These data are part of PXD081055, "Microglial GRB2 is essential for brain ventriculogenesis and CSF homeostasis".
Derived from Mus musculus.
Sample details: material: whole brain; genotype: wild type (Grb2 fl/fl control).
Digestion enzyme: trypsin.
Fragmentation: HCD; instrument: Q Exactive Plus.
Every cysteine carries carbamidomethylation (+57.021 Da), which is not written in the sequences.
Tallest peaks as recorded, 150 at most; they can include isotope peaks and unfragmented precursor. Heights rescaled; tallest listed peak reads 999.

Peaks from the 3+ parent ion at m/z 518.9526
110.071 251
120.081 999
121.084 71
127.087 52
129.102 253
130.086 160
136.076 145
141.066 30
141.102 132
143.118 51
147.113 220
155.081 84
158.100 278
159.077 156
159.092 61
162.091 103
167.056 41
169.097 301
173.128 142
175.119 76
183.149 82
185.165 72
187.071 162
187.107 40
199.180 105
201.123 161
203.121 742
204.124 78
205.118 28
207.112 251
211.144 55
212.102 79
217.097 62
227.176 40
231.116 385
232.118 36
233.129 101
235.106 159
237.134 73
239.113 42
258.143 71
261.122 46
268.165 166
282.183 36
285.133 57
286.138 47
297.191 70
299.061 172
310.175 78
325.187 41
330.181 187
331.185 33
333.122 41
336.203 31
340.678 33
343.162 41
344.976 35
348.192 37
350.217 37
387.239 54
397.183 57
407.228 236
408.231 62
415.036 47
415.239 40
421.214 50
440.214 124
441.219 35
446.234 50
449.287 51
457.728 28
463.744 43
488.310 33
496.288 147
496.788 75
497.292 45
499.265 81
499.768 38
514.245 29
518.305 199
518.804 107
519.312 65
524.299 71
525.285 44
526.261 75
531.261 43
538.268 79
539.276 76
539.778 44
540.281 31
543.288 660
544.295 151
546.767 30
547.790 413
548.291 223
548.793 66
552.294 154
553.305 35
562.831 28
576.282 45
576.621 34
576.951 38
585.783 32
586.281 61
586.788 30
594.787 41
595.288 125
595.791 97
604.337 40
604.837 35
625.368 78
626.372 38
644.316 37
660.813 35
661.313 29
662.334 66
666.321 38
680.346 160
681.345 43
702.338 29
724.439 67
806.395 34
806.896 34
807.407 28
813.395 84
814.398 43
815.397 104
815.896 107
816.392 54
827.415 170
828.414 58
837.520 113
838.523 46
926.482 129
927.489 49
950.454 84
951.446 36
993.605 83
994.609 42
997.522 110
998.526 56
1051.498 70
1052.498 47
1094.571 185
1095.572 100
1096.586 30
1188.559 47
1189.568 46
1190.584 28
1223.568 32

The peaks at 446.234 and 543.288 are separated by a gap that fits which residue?
That is a gap of 97.054, so it matches proline (P) (residue mass 97.053).

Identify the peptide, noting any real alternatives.
FSILPAVFHPGNQK
Certainty: very high, 99%

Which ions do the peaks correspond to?
120.081 [immonium F] | 543.288 [y5] | 547.790 [y10++] | 129.102 [y1-H2O] | 110.071 [immonium H] | 207.112 [a2] | 548.291 [y10++ isotope] | 147.113 [y1] | 330.181 [b3-H2O] | 1094.571 [y10] | 827.415 [y7] | 268.165 [internal PAV] | 680.346 [y6] | 130.086 [y1-NH3] | 235.106 [b2] | 552.294 [internal PAVFH] | 544.295 [y5 isotope] | 926.482 [y8] | 997.522 [y9] | 1095.572 [y10 isotope] | 499.265 [y9++] | 526.261 [y5-NH3] | 121.084 [immonium F isotope] | 258.143 [y2-NH3] | 548.793 [y10++ 2nd isotope] | 217.097 [b2-H2O] | 828.414 [y7 isotope] | 397.183 [internal PGNQ] | 998.526 [y9 isotope] | 446.234 [y4] | 927.489 [y8 isotope] | 463.744 [y8++] | 681.345 [y6 isotope] | 604.337 [y11++] | 499.768 [y9++ isotope] | 348.192 [b3] | 282.183 [internal LPA] | 604.837 [y11++ isotope] | 340.678 [y6++] | 331.185 [b3-H2O isotope]
Another precursor seems to contribute: MVIPGGIDVHTHFQMPYK, 4+, precursor 518.26. Ions: 231.116 [b2] | 310.175 [y2] | 407.228 [y3] | 538.268 [y4] | 813.395 [y6] | 950.454 [y7] | 1051.498 [y8] | 1188.559 [y9]